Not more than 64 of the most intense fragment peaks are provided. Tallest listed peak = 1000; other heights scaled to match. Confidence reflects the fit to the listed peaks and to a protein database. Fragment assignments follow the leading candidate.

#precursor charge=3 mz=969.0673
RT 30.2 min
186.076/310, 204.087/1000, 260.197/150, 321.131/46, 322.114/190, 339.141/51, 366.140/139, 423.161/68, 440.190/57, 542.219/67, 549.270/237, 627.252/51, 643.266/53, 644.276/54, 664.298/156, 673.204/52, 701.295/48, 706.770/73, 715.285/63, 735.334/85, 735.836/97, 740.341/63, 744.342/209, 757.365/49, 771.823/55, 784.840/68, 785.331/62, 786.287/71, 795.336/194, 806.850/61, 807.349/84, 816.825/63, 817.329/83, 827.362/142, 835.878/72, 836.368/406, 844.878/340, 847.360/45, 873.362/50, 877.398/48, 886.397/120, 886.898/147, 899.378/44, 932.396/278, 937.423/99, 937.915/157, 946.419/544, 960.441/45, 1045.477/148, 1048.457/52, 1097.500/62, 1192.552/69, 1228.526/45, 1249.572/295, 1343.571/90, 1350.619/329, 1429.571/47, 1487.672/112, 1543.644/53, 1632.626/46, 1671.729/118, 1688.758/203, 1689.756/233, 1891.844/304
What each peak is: 260.197: y2 +IK; 549.270: y4 +C[Carbamidomethyl]E; 664.298: y5 +D; 795.336: y6 +M; 932.396: y7 +H; 1045.477: y8 +L; 1192.552: y9 +F; 1249.572: y10 +G; 1350.619: y11 +T; 1487.672: y12 +H; 744.342: y12^2; 339.141: b3 +SNH; 440.190: b4 +T; 644.276: b6 +GF; 757.365: b7 +L; 1429.571: b12; 715.285: b12^2; 771.823: b13^2 +I; 735.334: y12-H2O^2; 735.836: y12-NH3^2; 321.131: b3-H2O; 322.114: b3-NH3; 423.161: b4-NH3; 627.252: b6-NH3; 740.341: b7-NH3; 877.398: b8-NH3; 706.770: b12-NH3^2; 186.076: ox HexNAc-H2O; 204.087: ox HexNAc; 366.140: ox HexHexNAc; 844.878: Y0^2; 946.419: Y1^2; 1688.758: Y0; 1891.844: Y1; 1689.756: Y0 iso1
Call: SN[Glycan:HexNAc2Hex5]HTGFLHMDC[Carbamidomethyl]EIK (confidence 0.90)
Modified residues: an N-glycan of composition HexNAc2Hex5 on N2 and carbamidomethylation on C11
Molecular formula: C117H185N23O58S2
Monoisotopic mass: 2904.1675 Da
Precursor error: +4.3 ppm
Intensity explained: 72%
Bond coverage: 11 of 13
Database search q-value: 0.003
Taxon: Homo sapiens
Order not fixed by the main ion series: S1-N2, C11-E12

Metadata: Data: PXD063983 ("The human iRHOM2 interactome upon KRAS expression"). In terms of species, the sample is from Homo sapiens. Recorded for this sample: material: cells (anti-HA immunoprecipitate); genotype: HA-iRhom2 wild type; treatment: KRAS G12V expression; medium: DMEM high glucose with 10% FBS; extract: anti-HA pull-down, on-bead tryptic digest. Digest: trypsin. Fragmentation by HCD; spectra measured on Q Exactive.